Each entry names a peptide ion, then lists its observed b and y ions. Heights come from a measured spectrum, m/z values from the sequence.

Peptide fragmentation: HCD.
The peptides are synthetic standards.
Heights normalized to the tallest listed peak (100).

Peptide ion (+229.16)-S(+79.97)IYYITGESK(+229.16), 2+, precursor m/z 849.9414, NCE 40
[376.276]=73 (y1)
[397.169]=69 (b1)
[463.308]=98 (y2)
[592.350]=19 (y3)
[649.372]=70 (y4)
[673.316]=12 (b3)
[750.419]=100 (y5)
[836.379]=5 (b4)
[863.504]=40 (y6)
[1026.567]=22 (y7)
[1189.630]=15 (y8)

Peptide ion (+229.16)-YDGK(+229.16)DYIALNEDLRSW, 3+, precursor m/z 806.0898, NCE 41
[205.097]=11 (y1)
[292.129]=15 (y2)
[393.234]=34 (b1)
[448.230]=7 (y3)
[461.774]=4 (b4^2)
[508.260]=100 (b2)
[519.287]=68 (b5^2)
[561.314]=96 (y4)
[565.282]=3 (b3)
[600.819]=24 (b6^2)
[657.361]=19 (b7^2)
[676.341]=8 (y5)
[692.879]=20 (b8^2)
[749.421]=7 (b9^2)
[805.384]=2 (y6)
[806.443]=15 (b10^2)
[919.427]=5 (y7)
[928.478]=6 (b12^2)
[955.004]=9 (y14^2)
[1012.518]=2 (y15^2)
[1032.511]=4 (y8)
[1037.567]=2 (b5)
[1103.548]=8 (y9)
[1216.632]=2 (y10)
[1379.695]=5 (y11)

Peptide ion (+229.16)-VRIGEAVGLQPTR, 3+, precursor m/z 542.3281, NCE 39
[175.119]=73 (y1)
[187.113]=3 (y3^2)
[243.174]=24 (b2^2)
[276.167]=4 (y2)
[328.226]=6 (b4^2)
[329.239]=7 (b1)
[373.219]=60 (y3)
[385.730]=2 (y7^2)
[392.748]=43 (b5^2)
[428.266]=27 (b6^2)
[477.800]=21 (b7^2)
[501.278]=22 (y4)
[506.311]=100 (b8^2)
[562.853]=67 (b9^2)
[614.362]=14 (y5)
[626.882]=79 (b10^2)
[648.873]=5 (y12^2)
[671.383]=94 (y6)
[675.409]=2 (b11^2)
[725.933]=13 (b12^2)
[770.452]=24 (y7)
[784.488]=9 (b5)
[841.489]=20 (y8)
[855.525]=8 (b6)
[954.593]=3 (b7)
[970.532]=3 (y9)
[1011.615]=15 (b8)
[1027.553]=9 (y10)
[1124.699]=9 (b9)
[1140.637]=4 (y11)
[1252.757]=3 (b10)